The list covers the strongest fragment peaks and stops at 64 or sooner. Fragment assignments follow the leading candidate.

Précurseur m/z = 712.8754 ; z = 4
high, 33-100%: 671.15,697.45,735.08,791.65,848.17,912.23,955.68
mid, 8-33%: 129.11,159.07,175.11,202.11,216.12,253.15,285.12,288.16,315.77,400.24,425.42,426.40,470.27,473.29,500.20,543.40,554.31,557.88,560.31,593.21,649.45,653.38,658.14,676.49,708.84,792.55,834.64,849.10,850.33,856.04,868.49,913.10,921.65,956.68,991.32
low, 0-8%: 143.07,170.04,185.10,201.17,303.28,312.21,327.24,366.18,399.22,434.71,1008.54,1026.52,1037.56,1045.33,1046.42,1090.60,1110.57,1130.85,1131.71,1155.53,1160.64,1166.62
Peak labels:
ion	m/z
y10 2+	671.15
y11 2+ +Q	735.08
y12 2+ +L	791.65
y13 2+ +L	848.17
y14 2+ +Q	912.23
y15 2+ +S	955.68
y16 2+ +A	991.32
b3 +SSH	312.21
b4 +I	425.42
b5 +E	554.31
b6 +V	653.38
b6 2+	327.24
b8 +SQ	868.49
b8 2+	434.71
b9 2+ +A	470.27
b10 +S	1026.52
b10-H2O	1008.54
y1 or b2	175.11
Match: SSHIEVSQASQLLQQQQQQQQLRR [99%]
Modified residues: none; Formula: C117H198N42O41; Calculated monoisotopic mass: 2847.4700 Da; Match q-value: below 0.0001; Protein match: Nuclear receptor corepressor 1 (Ncor1, Q5RIM6); Residues: 45-68; Measured neutral mass: 2847.472 Da

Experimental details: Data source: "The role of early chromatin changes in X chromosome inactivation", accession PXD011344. The sample was obtained from Mus musculus. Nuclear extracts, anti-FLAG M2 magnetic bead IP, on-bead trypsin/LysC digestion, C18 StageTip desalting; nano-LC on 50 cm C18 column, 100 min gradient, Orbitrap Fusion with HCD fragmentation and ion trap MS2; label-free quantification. Recorded for this sample: strain: TX1072 female embryonic stem cell line or derived clone; material: embryonic stem cell nuclear extract; extract: anti-FLAG immunoprecipitation, on-bead digest. The proteins underwent trypsin digestion. Acquisition details: instrument Orbitrap Fusion, fragmentation HCD. Fragment m/z values are accurate only to about 0.5.